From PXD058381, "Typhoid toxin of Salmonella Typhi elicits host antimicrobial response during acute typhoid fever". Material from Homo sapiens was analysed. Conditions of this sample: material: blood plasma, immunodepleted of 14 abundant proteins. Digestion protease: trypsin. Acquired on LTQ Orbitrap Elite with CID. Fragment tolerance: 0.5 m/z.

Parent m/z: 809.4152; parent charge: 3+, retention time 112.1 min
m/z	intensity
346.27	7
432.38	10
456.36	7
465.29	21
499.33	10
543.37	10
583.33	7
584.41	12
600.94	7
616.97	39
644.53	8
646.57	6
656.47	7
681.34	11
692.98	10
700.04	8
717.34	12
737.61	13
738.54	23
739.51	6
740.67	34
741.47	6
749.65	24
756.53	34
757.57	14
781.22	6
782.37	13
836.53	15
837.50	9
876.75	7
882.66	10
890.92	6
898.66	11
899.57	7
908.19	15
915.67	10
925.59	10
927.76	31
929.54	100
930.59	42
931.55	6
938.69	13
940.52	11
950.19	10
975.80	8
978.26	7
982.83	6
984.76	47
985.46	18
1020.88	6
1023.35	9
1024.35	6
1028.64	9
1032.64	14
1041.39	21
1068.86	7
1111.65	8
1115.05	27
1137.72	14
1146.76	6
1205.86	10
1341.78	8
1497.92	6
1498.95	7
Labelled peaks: 499.33 is y5; 717.34 is y7 +AF; 929.54 is y9 +PD; 465.29 is y9 2+; 543.37 is y10 2+ +R; 616.97 is y11 2+ +F; 681.34 is y12 2+ +Q; 756.53 is y13 2+ +C(triox); 876.75 is y15 2+ +QL; 927.76 is y16 2+ +T; 984.76 is y17 2+ +N; 1041.39 is y18 2+ +L; 346.27 is b3 +VVF; 915.67 is b8; 1341.78 is b11 +C(triox)QF; 1497.92 is b12 +R; 749.65 is b12 2+; 890.92 is b15 2+ +PDA; 656.47 is b6-H2O; 740.67 is b12-H2O 2+; 930.59 is y9 iso1
Best match: VVFLNTQLC(triox)QFRPDAFGGLPR
Confidence in the match: 90%
Also possible: -
Modifications: trioxidation on C9
Monoisotopic mass: 2425.2212 Da
Precursor mass error: +1.0 ppm
Matched intensity: 53%
Cleavages seen: 12 of 20
Protein's organism: Homo sapiens
Precursor neutral mass: 2425.224 Da